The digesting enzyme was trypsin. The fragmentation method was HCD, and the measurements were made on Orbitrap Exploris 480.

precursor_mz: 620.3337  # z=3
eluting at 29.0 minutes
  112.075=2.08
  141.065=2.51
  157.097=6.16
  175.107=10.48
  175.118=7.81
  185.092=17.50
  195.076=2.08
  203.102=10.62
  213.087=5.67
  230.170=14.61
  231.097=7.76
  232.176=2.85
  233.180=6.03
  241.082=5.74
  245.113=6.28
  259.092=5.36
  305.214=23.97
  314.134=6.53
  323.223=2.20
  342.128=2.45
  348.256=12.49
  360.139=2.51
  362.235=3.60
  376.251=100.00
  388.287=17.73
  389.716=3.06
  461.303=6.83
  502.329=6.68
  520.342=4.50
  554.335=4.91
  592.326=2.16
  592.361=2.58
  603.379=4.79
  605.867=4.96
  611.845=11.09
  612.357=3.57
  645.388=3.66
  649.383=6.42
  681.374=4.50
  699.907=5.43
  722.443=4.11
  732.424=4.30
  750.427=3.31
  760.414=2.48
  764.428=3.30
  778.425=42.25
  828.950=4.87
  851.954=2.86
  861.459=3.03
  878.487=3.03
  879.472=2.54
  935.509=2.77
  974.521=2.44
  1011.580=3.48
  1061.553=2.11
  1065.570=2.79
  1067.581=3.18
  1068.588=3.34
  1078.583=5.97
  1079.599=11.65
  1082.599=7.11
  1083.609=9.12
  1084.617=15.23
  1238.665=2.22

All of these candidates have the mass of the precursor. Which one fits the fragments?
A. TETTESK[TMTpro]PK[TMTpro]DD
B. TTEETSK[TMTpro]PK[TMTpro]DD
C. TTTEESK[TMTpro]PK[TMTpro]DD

B, sequence TTEETSK[TMTpro]PK[TMTpro]DD. Ion matches (b and y): 8 for A, 10 for B and 8 for C.

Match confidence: almost certain
Identified fragments:
y3	681.374
y4	778.425
y4++	389.716
y5++	605.867
y6++	649.383
y7++	699.907
y8++	764.428
y9++	828.950
y10++	879.472
b2	203.102
y4-H2O	760.414
b2-H2O	185.092
b3-H2O	314.134
a2	175.107
TEE-H2O internal	342.128
TEE internal	360.139
PK[TMTpro]D internal	645.388
ETSK[TMTpro] internal	750.427
cleaved tag	305.214